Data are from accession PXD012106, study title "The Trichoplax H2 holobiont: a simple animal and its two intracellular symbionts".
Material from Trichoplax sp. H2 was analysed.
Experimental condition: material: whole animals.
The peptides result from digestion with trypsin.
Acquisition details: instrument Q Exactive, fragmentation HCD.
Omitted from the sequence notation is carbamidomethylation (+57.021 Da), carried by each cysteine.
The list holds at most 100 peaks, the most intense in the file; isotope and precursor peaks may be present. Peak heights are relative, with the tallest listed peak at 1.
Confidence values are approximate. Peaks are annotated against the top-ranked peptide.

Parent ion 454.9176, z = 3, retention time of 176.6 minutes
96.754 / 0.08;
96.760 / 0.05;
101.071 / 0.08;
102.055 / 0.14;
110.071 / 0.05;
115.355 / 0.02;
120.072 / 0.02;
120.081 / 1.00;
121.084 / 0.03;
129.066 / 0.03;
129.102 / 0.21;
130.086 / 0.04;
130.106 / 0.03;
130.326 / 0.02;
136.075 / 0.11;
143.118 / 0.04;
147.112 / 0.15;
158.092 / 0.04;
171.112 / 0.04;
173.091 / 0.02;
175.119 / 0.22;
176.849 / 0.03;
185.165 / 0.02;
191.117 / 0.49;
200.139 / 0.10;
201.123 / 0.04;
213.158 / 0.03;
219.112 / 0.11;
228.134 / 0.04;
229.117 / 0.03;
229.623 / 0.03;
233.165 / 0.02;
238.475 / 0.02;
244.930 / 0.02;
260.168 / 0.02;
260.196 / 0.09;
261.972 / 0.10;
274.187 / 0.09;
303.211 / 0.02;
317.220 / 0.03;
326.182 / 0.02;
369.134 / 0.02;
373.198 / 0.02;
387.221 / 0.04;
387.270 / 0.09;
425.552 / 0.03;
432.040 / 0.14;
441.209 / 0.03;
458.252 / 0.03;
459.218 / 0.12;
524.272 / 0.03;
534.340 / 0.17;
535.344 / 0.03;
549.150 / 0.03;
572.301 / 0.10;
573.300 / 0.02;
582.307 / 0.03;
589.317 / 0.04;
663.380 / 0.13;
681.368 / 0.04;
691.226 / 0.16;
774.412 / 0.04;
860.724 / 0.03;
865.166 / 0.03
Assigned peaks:
* 175.119 = y(1)
* 274.187 = y(2)
* 387.270 = y(3)
* 534.340 = y(4)
* 663.380 = y(5)
* 589.317 = y(10)^2+
* 459.218 = b(5)
* 572.301 = b(6)
* 158.092 = y(1)-17
* 774.412 = y(6)-17
* 387.221 = y(6)-18^2+
* 120.081 = b(3)-18^2+
* 441.209 = b(5)-18
* 129.066 = internal-GA
* 185.165 = internal-LV-28
* 201.123 = internal-SL
* 213.158 = internal-LV
* 101.071 = imm Q
* 102.055 = imm E
* 535.344 = y(4) isotope
* 573.300 = b(6) isotope
Candidates:
#1 KGADSLQEFLVR (high)
Modifications: none; Chemical formula: C60H99N17O19; Theoretical neutral mass: 1361.7303 Da; Neutral mass: 1361.731 Da